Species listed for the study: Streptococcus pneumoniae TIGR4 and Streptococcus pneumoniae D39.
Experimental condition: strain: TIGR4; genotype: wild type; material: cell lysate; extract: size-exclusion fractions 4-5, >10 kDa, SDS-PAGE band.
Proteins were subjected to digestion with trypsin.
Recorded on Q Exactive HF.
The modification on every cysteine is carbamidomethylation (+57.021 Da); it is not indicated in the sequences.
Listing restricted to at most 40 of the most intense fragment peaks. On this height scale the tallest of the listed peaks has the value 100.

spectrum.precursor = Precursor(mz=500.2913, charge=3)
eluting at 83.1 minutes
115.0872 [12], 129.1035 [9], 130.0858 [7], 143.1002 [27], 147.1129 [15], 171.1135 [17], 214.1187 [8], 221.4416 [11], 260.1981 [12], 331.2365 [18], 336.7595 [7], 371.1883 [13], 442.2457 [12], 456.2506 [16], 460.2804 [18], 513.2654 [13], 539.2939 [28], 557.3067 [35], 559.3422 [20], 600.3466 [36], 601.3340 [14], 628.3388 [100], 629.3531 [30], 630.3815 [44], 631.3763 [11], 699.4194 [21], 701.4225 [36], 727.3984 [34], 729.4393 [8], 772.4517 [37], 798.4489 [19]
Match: RGIETAVAAAVEALK (99%)
Precursor error: +0.4 ppm
Source protein: Chaperonin GroEL (groEL, Q04IQ3)
Organism: Streptococcus pneumoniae
Order not shown by the fragments: R1-E4
Identified fragments: 628.34 b6 | 630.38 y6 | 772.45 y8 | 600.35 a6 | 701.42 y7 | 557.31 b5 | 727.40 b7 | 539.29 b5-18 | 699.42 a7 | 559.34 y5 | 798.45 b8 | 331.24 y3 | 460.28 y4 | 171.11 int. GI | 456.25 b4 | 147.11 y1 | 260.20 y2 | 129.10 y1-18 | 214.12 int. AAA | 130.09 y1-17